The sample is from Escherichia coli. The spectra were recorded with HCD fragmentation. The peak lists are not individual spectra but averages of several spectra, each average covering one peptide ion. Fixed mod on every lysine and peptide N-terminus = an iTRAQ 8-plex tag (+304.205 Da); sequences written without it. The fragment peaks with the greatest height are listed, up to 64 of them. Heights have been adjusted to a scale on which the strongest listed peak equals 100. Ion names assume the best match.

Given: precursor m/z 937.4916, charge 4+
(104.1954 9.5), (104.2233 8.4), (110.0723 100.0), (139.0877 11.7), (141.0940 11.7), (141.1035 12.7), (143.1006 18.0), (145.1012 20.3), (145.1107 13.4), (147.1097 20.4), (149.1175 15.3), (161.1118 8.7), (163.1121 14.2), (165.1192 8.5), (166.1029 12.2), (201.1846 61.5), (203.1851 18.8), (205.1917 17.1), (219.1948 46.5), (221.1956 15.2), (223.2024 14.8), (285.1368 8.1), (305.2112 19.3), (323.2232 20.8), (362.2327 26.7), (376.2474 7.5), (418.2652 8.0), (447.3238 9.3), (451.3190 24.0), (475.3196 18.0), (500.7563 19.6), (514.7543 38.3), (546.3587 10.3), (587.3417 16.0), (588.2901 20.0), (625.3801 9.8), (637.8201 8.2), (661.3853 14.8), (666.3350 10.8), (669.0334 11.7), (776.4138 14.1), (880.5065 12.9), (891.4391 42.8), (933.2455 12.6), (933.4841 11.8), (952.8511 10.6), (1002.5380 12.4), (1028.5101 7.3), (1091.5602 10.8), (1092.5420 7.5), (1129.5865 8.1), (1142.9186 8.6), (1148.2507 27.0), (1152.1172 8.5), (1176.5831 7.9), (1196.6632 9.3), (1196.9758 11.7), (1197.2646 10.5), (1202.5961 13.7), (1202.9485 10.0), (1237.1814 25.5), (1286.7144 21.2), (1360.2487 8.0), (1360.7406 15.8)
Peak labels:
451.3190 y1
418.2652 y4²⁺
625.3801 y8²⁺
880.5065 y12²⁺
587.3417 y12³⁺
1002.5380 y14²⁺
1152.1172 y17²⁺
1237.1814 y19²⁺
1286.7144 y20²⁺
1360.2487 y21²⁺
952.8511 y22³⁺
1091.5602 y26³⁺
362.2327 b1
475.3196 b2
546.3587 b3
661.3853 b4
776.4138 b5
891.4391 b6
1028.5101 b7
514.7543 b7²⁺
588.2901 b8²⁺
637.8201 b9²⁺
666.3350 b10²⁺
1176.5831 b19-NH3²⁺
447.3238 a2
933.2455 precursor-NH3⁴⁺
285.1368 int(HF)
110.0723 immonium H
305.2112 intact tag
933.4841 precursor-NH3⁴⁺ M+1
1360.7406 y21²⁺ M+1
Sequence: GLADDDHFVGLAIDEDRQPELTAERVEK - 99%
Chemical formula: C148[13C]14H260N44[15N]2O55; Calculated monoisotopic mass: 3745.9373 Da; Bond coverage: 16 of 27; Organism: Escherichia coli; Residues whose order the peaks leave open: A12-D14, E15-D16, R17-E20, L21-E24, R25-E27